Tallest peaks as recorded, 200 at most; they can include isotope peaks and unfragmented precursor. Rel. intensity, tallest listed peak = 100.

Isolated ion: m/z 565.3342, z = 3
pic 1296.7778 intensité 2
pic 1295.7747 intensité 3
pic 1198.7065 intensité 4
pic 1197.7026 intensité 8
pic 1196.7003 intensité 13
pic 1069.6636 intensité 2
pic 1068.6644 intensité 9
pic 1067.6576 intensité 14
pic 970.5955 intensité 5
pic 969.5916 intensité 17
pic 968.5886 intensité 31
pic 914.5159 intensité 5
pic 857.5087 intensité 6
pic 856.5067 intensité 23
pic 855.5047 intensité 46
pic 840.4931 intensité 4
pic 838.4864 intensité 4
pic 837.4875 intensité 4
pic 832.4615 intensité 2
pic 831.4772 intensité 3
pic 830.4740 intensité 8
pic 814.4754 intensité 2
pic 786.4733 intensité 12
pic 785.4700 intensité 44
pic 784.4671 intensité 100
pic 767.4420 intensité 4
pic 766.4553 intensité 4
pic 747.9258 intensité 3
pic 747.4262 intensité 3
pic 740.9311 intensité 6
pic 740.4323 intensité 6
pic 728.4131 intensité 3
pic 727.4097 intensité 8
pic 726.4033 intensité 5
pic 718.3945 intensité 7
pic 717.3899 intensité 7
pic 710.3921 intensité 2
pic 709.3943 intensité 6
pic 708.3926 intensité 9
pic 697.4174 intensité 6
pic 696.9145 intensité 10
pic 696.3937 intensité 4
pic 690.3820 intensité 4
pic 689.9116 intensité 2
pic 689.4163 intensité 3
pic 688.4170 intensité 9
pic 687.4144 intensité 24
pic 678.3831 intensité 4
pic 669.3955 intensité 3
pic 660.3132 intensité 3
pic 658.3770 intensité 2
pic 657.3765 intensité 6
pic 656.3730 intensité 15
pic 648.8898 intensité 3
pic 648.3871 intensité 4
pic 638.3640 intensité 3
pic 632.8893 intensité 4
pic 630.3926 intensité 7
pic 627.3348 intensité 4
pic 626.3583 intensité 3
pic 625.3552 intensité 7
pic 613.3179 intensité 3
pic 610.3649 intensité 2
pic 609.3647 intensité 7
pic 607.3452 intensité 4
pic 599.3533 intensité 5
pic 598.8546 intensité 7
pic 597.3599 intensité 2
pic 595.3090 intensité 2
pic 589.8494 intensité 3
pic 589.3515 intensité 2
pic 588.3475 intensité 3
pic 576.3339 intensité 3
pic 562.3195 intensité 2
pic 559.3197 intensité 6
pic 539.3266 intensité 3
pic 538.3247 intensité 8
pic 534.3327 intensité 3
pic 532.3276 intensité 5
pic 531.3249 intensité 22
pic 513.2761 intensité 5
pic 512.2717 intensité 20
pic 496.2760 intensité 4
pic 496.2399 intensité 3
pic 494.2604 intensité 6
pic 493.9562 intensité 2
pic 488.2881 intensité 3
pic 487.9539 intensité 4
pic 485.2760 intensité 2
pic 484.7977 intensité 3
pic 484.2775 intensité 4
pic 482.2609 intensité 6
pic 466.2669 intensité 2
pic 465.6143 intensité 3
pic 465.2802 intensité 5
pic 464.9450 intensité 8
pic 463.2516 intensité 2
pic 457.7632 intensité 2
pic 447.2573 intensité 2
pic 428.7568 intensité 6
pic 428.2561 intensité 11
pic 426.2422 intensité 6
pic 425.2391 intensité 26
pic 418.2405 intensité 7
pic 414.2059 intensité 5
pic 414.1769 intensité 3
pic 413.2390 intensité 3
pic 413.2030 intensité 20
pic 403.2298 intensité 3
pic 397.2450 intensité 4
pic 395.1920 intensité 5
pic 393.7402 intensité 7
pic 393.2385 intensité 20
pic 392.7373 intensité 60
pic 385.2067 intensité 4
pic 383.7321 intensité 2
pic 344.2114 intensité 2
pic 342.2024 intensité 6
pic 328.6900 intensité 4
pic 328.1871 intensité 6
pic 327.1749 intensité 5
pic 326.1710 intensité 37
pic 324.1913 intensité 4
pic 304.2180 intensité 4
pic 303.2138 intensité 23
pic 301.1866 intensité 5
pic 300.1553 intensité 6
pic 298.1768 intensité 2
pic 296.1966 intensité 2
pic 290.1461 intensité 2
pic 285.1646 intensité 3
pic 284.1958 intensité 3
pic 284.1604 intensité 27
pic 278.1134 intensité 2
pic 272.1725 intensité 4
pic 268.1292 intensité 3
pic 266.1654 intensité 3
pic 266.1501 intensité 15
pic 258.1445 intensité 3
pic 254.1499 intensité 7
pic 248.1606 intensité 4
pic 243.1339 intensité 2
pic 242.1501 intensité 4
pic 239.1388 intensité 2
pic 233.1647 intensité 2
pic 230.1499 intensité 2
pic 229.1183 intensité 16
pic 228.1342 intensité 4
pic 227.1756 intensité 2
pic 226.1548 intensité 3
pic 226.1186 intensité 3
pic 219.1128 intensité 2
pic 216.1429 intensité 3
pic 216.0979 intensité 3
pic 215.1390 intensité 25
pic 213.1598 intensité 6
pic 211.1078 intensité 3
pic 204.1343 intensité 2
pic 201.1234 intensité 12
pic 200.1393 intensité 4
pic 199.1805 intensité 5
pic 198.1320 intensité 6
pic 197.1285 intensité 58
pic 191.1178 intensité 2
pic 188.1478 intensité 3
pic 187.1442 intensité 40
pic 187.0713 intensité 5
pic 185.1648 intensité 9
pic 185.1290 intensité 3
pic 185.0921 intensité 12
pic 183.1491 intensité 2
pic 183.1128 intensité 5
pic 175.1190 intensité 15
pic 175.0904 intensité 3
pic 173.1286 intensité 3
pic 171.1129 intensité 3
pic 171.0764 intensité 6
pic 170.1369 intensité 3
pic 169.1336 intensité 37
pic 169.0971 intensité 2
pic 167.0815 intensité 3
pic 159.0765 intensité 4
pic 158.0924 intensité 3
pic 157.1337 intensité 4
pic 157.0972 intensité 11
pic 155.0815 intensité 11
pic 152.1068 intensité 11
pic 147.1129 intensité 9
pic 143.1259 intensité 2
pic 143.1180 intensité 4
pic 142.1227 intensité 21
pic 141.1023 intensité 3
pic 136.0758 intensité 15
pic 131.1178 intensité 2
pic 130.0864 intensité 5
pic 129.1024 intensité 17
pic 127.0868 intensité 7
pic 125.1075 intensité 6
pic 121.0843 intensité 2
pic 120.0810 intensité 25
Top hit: LTSPVEVIAPGVIDRK (very high)
Modified residues: none
Molecular formula: C76H132N20O23
Species: Aliivibrio salmonicida
Explained peaks: 127.0868 [PG-28 internal]; 129.1024 [y1-18]; 130.0864 [y1-17]; 141.1023 [AP-28 internal]; 147.1129 [y1]; 155.0815 [PG internal]; 157.0972 [GV internal]; 157.1337 [IA-28 internal]; 167.0815 [SP-18 internal]; 169.0971 [AP internal]; 185.0921 [SP internal]; 185.1290 [IA internal]; 185.1648 [VI-28 internal]; 187.1442 [a2]; 188.1478 [a2 isotope]; 197.1285 [b2-18]; 198.1320 [b2-18 isotope]; 201.1234 [VE-28 internal]; 211.1078 [VE-18 internal]; 213.1598 [VI internal]; 215.1390 [b2]; 216.1429 [b2 isotope]; 226.1186 [APG internal]; 229.1183 [VE internal]; 254.1499 [PGV internal]; 266.1654 [y4(2+)]; 284.1604 [b3-18]; 284.1958 [VIA internal]; 285.1646 [b3-18 isotope]; 303.2138 [y2]; 304.2180 [y2 isotope]; 324.1913 [EVI-18 internal]; 326.1710 [PVE internal]; 327.1749 [PVE internal isotope]; 328.1871 [VEV internal]; 342.2024 [EVI internal]; 344.2114 [y6(2+)]; 383.7321 [y7-18(2+)]; 385.2067 [TSPV internal]; 392.7373 [y7(2+)]; 393.2385 [y7(2+) isotope]; 393.7402 [y7(2+) 2nd isotope]; 413.2030 [SPVE internal]; 413.2390 [EVIA internal]; 414.2059 [SPVE internal isotope]; 418.2405 [y3]; 425.2391 [PVEV internal]; 426.2422 [PVEV internal isotope]; 428.2561 [y8(2+)]; 428.7568 [y8(2+) isotope]; 464.9450 [y13(3+)]; 465.2802 [y13(3+) isotope]; 465.6143 [y13(3+) 2nd isotope]; 482.2609 [PGVID internal]; 484.7977 [y9(2+)]; 493.9562 [y14(3+)]; 531.3249 [y4]; 532.3276 [y4 isotope]; 534.3327 [y10(2+)]; 538.3247 [PVEVI internal]; 539.3266 [PVEVI internal isotope]; 589.8494 [y11-18(2+)]; 598.8546 [y11(2+)]; 599.3533 [y11(2+) isotope]; 609.3647 [PVEVIA internal]; 610.3649 [PVEVIA internal isotope]; 627.3348 [b6]; 630.3926 [y5]; 638.3640 [PGVIDR internal]; 648.3871 [y12(2+)]; 648.8898 [y12(2+) isotope]; 687.4144 [y6]; 688.4170 [y6 isotope]; 689.4163 [y6 2nd isotope]; 696.9145 [y13(2+)]; 697.4174 [y13(2+) isotope]; 708.3926 [b7-18]; 709.3943 [b7-18 isotope]; 710.3921 [b7-18 2nd isotope]; 726.4033 [b7]; 740.4323 [y14(2+)]; 740.9311 [y14(2+) isotope]; 766.4553 [y7-18]; 767.4420 [y7-17]; 784.4671 [y7]; 785.4700 [y7 isotope]; 786.4733 [y7 2nd isotope]; 837.4875 [y8-18]; 855.5047 [y8]; 856.5067 [y8 isotope]; 857.5087 [y8 2nd isotope]; 968.5886 [y9]; 969.5916 [y9 isotope]; 970.5955 [y9 2nd isotope]; 1067.6576 [y10]; 1068.6644 [y10 isotope]; 1069.6636 [y10 2nd isotope]; 1196.7003 [y11]; 1197.7026 [y11 isotope]; 1198.7065 [y11 2nd isotope]; 1295.7747 [y12]; 1296.7778 [y12 isotope]

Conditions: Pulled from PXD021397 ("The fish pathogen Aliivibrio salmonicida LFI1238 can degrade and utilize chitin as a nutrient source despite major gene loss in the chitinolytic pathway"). Source species: Aliivibrio salmonicida LFI1238. The sample: strain: LFI1238; medium: minimal medium with 1% beta-chitin as sole carbon source; time: mid-exponential phase. The protease used was trypsin. Spectra from Q Exactive, fragmentation method HCD.